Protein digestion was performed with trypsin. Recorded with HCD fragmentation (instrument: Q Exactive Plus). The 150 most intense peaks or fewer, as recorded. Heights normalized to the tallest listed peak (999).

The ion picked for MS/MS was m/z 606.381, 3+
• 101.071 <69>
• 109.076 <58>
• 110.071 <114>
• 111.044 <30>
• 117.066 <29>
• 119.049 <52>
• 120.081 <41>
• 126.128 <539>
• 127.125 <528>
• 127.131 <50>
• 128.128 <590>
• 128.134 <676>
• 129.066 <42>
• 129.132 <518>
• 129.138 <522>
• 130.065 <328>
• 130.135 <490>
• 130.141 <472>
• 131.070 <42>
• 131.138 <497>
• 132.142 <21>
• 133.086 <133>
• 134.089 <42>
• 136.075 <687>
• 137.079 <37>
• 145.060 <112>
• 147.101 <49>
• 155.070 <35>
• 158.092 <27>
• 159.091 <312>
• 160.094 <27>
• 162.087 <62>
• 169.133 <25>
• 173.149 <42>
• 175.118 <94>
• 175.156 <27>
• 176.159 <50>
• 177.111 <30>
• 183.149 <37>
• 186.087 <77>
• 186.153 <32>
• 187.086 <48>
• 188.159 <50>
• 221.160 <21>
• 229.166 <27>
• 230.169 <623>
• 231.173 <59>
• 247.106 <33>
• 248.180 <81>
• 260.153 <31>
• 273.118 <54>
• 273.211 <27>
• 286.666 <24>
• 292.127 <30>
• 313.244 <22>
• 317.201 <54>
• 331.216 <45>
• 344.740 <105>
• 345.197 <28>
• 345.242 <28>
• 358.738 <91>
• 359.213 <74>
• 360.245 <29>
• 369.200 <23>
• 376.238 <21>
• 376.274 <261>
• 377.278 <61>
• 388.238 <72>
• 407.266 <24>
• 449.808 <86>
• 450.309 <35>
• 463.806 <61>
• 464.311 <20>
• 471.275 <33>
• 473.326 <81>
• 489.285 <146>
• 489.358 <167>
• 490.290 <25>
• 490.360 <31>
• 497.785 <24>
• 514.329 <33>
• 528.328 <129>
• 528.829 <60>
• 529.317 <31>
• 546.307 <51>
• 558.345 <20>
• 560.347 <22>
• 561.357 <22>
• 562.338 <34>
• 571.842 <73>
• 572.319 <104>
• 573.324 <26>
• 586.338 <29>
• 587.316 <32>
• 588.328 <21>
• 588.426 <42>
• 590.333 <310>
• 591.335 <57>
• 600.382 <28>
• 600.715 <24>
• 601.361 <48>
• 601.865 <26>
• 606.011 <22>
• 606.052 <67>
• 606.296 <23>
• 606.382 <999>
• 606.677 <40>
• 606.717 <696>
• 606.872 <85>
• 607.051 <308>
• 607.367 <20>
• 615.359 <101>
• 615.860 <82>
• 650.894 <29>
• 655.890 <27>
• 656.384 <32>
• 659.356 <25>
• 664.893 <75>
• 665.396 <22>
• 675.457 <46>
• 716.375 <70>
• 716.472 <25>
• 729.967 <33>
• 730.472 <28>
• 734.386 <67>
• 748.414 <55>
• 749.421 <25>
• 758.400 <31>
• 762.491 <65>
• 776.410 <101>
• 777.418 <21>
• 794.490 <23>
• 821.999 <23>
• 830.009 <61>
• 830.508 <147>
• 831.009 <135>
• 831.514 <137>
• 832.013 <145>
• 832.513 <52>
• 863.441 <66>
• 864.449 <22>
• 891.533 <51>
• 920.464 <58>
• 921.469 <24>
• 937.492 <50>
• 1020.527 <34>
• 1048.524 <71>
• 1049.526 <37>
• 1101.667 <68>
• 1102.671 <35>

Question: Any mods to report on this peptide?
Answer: Yep: a TMT 6/10/11-plex tag on the N-terminus, a TMT 6/10/11-plex tag on K2 and a TMT 6/10/11-plex tag on K10.

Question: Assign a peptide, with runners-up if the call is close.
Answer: [TMT6plex]-EK[TMT6plex]PIESSVIK[TMT6plex] (confidence 0.99)

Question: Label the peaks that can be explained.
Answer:
* 376.27 = y1
* 489.36 = y2
* 588.43 = y3
* 675.46 = y4
* 762.49 = y5
* 891.53 = y6
* 1101.67 = y8
* 729.97 = y9++
* 359.21 = b1
* 716.47 = b2
* 358.74 = b2++
* 407.27 = b3++
* 463.81 = b4++
* 528.33 = b5++
* 571.84 = b6++
* 615.36 = b7++
* 664.89 = b8++
* 655.89 = b8-H2O++
* 656.38 = b8-NH3++
* 331.22 = a1
* 600.38 = p-H2O+++
* 606.38 = p+++
* 230.17 = intact tag
* 126.13 = reporter ion
* 127.13 = reporter ion
* 127.13 = reporter ion
* 128.13 = reporter ion
* 128.13 = reporter ion
* 129.13 = reporter ion
* 129.14 = reporter ion
* 130.14 = reporter ion
* 130.14 = reporter ion
* 131.14 = reporter ion
* 132.14 = reporter ion isotope
* 231.17 = intact tag isotope
* 377.28 = y1 isotope
* 464.31 = b4++ isotope
* 490.36 = y2 isotope
* 528.83 = b5++ isotope
* 600.72 = p-H2O+++ isotope
* 606.72 = p+++ isotope
* 607.05 = p+++ 2nd isotope
* 615.86 = b7++ isotope
* 665.40 = b8++ isotope
* 730.47 = y9++ isotope
* 1102.67 = y8 isotope

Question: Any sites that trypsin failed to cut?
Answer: None were missed.

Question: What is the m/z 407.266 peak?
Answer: The peak at m/z 407.266 is assigned to b3++, which represents the first 3 residues (EKP), charge 2+.

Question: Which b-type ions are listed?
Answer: b1, b2, b3, b4, b5, b6, b7 and b8.

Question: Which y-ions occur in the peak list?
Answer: y1, y2, y3, y4, y5, y6, y8 and y9.